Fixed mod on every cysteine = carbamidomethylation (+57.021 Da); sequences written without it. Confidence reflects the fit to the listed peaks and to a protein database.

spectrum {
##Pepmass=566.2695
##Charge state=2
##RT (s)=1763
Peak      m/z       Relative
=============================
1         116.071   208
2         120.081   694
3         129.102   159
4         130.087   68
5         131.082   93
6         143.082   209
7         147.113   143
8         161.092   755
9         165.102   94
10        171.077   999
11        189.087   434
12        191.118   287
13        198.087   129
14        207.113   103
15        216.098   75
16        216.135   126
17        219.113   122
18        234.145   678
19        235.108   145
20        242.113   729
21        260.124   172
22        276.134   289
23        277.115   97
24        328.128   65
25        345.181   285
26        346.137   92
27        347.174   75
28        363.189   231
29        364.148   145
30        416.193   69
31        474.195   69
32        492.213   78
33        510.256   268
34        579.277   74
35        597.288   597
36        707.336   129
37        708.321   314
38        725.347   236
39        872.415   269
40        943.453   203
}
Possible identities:
1) TSAFQSFESK - secure, 99%
Elemental formula: C50H74N12O18; Calculated mass: 1130.5244 Da; Cleavages seen: 8 of 9; Observed mass: 1130.524 Da
Fragment annotation: 147.113 is y1, 234.145 is y2, 363.189 is y3, 510.256 is y4, 597.288 is y5, 725.347 is y6, 872.415 is y7, 943.453 is y8, 189.087 is b2, 260.124 is b3, 129.102 is y1-H2O, 130.087 is y1-NH3, 216.135 is y2-H2O, 345.181 is y3-H2O, 579.277 is y5-H2O, 707.336 is y6-H2O, 708.321 is y6-NH3, 171.077 is b2-H2O, 242.113 is b3-H2O, 161.092 is a2, 191.118 is int(AF-CO), 198.087 is int(QS-H2O), 207.113 is int(SF-CO), 216.098 is int(QS), 219.113 is int(AF), 235.108 is int(SF), 276.134 is int(FQ), 346.137 is int(SFE-H2O), 347.174 is int(AFQ), 364.148 is int(SFE), 492.213 is int(QSFE), 120.081 is immonium F

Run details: Sample details: run type: standard. Peptide fragmentation: HCD. No biological sample was used; the peptides were synthesised.